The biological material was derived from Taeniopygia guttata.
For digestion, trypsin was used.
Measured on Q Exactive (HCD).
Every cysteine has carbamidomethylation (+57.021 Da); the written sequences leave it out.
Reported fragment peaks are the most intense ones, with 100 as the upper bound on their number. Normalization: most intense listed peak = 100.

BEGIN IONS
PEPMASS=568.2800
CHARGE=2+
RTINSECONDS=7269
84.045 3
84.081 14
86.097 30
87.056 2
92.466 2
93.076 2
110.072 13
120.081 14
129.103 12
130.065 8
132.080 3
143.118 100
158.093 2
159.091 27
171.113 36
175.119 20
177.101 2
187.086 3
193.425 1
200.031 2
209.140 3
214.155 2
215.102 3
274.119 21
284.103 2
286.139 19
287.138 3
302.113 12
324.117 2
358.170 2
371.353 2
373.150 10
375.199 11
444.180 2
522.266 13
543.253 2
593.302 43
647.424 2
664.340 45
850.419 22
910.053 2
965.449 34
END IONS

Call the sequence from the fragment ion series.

For the precursor at m/z 568.2800 in charge state 2+, the neutral mass is 1134.545 Da.

y series, read from the C-terminus, starting from water plus a proton (19.018):
y1 175.119: +156.101 = R
y3 375.199: +200.080 = possibly A + E
y4 522.266: +147.067 = F
y5 593.302: +71.036 = A
y6 664.340: +71.038 = A
y7 850.419: +186.079 = W
y8 965.449: +115.030 = D
Gap between the last y ion and the whole peptide (MH+): 170.10 = possibly A + V, or G + L/I

b series read N-terminus first; origin at a proton (1.007):
b2 171.113: +170.106 = possibly A + V, or G + L/I
b3 286.139: +115.026 = D
b5 543.253: +257.114 = possibly A + W, or E + Q

These steps get as far as [170.106]DWAAF[200.080]R, leaving the gaps open.

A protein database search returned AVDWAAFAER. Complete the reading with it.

170.106: AV, 170.106 by calculation
200.080: AE, 200.080 by calculation
Peptide mass: 1134.546 Da (calculated).

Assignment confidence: very strong
Assigned peaks: 84.05 is imm. E-H2O, 120.08 is imm. F, 143.12 is a2+, 158.09 is y1-NH3+, 159.09 is imm. W, 171.11 is b2+, 175.12 is y1+, 215.10 is VD internal, 274.12 is DW-CO internal, 286.14 is b3+, 287.14 is y2-NH3+, 302.11 is DW internal, 358.17 is y3-NH3+, 373.15 is DWA internal, 375.20 is y3+, 522.27 is y4+, 543.25 is b5+, 593.30 is y5+, 664.34 is y6+, 850.42 is y7+, 965.45 is y8+